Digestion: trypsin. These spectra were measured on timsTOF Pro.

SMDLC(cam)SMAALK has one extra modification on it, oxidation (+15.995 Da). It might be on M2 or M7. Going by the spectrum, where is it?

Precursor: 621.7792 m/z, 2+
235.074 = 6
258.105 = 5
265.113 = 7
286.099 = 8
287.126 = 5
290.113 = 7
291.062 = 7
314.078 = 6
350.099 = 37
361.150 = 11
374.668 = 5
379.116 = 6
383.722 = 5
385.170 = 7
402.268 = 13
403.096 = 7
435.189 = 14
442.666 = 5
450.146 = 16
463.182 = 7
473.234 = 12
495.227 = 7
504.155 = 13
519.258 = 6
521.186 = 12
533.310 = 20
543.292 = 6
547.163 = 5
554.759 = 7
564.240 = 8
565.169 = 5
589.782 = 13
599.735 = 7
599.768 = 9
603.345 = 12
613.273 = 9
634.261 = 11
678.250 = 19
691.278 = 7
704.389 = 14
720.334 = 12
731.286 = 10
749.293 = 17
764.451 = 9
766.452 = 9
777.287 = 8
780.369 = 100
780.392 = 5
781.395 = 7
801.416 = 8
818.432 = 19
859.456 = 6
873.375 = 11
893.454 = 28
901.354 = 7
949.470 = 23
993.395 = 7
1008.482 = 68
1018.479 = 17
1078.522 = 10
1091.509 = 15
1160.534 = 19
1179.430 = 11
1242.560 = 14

The peptide is SM(ox)DLC(cam)SMAALK; the site is M2. Ion(s) b3 at 350.099, y7 at 780.369 and y9 at 1008.482: match for M2, no match for M7.

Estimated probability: 99%
Peak annotations: 235.074: b2, 286.099: b3-64, 290.113: int SMA, 350.099: b3, 361.150: int LC(cam)S, 402.268: y4, 435.189: a4, 450.146: int C(cam)SMA, 463.182: b4, 533.310: y5, 777.287: b7-64, 780.369: y7, 893.454: y8, 1008.482: y9, 1091.509: y10-64
Likely interfering peptide: YEMNTVLSER [z=2] - 603.345: y5, 704.389: y6, 818.432: y7, 949.470: y8